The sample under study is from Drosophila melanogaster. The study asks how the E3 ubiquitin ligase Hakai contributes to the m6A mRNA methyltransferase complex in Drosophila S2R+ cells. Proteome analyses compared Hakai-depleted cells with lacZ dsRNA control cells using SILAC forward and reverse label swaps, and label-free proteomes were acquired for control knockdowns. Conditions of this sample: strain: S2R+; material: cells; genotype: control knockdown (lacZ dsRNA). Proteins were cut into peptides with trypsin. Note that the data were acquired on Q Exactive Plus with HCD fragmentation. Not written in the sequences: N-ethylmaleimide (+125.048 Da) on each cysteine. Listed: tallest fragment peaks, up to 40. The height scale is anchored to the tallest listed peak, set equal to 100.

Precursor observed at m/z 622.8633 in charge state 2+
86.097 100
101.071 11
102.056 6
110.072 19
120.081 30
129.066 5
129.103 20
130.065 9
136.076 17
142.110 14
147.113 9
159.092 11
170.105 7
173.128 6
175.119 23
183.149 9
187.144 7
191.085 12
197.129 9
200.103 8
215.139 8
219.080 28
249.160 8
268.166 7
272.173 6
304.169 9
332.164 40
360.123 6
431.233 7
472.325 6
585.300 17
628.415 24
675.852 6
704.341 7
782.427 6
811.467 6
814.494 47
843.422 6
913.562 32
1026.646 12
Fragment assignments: 175.12: y(1), 472.33: y(4), 628.42: y(6), 814.49: y(7), 913.56: y(8), 1026.65: y(9), 219.08: b(2), 332.16: b(3), 431.23: b(4), 268.17: b(3)-CH4SO, 191.09: a(2), 304.17: a(3), 86.10: Imm-L/I, 159.09: Imm-W
Peptide call: M(+15.99)ALVWGVIIAR (prob. 99%)
PTMs: oxidation on M1 | Share of listed intensity explained: 58% | Bond coverage: 6 of 10 | Organism: Drosophila melanogaster | Neutral mass: 1243.712 Da